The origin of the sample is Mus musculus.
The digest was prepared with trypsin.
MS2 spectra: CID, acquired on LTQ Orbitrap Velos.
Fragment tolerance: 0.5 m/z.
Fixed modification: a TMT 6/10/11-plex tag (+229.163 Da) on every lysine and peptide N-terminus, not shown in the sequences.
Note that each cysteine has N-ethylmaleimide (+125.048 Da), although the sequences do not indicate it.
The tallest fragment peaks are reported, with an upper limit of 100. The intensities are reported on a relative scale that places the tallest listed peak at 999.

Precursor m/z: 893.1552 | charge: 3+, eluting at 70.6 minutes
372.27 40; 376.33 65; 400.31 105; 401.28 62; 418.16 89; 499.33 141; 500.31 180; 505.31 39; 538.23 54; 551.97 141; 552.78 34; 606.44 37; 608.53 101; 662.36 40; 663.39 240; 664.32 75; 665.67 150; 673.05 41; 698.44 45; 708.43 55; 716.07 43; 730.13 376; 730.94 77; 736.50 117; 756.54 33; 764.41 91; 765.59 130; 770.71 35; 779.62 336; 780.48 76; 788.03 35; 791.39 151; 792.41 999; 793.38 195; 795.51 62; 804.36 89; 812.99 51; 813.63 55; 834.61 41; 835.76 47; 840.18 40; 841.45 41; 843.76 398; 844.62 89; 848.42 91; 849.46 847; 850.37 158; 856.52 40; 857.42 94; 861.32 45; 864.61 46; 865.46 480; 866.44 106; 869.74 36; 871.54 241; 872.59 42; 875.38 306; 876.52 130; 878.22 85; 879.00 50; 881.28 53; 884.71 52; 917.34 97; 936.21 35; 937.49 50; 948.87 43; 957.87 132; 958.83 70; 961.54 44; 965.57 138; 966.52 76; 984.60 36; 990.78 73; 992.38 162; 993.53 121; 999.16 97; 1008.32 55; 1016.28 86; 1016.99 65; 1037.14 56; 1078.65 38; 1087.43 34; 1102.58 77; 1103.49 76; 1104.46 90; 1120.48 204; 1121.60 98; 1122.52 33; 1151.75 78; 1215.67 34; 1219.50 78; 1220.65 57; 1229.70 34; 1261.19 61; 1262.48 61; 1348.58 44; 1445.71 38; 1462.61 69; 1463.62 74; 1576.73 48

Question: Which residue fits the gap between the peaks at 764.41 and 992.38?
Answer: The observed gap, 227.97, agrees with the residue mass of cysteine (C) with N-ethylmaleimide, 228.06.

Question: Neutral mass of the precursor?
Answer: Take the m/z, subtract 1.00728, multiply what remains by 3, and you get 2676.444 Da.

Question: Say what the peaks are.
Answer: b14++ = 843.76, b12++ = 730.13, b13++ = 779.62, y4 = 663.39, y7 = 1120.48, a3 = 500.31, y6 = 992.38, b11++ = 665.67, b9++ = 551.97, b8 = 965.57, b15++ = 957.87, y6 13C = 993.53, b2 = 400.31, b10++ = 608.53, y7 13C = 1121.60, b16-H2O++ = 999.16, y12++ = 857.42, y5 = 764.41, y8 = 1219.50, b19++ = 1151.75, b8 13C = 966.52, y4 13C = 664.32, y10 13C = 1463.62, y10 = 1462.61, y1 = 376.33, y8 13C = 1220.65, b5 = 698.44, y9 = 1348.58, a2 = 372.27, y2 = 505.31, y3 = 606.44, b10 = 1215.67

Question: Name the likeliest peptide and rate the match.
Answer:
* LGQGIGPIHLNEVQCTGTEK	99%

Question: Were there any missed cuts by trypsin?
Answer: No, none.

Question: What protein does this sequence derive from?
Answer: Lysyl oxidase homolog 2 (Loxl2, P58022), residues 384 to 403.

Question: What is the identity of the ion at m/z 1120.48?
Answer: For m/z 1120.48, the assignment is y7: the last 7 residues (QCTGTEK), charge 1+.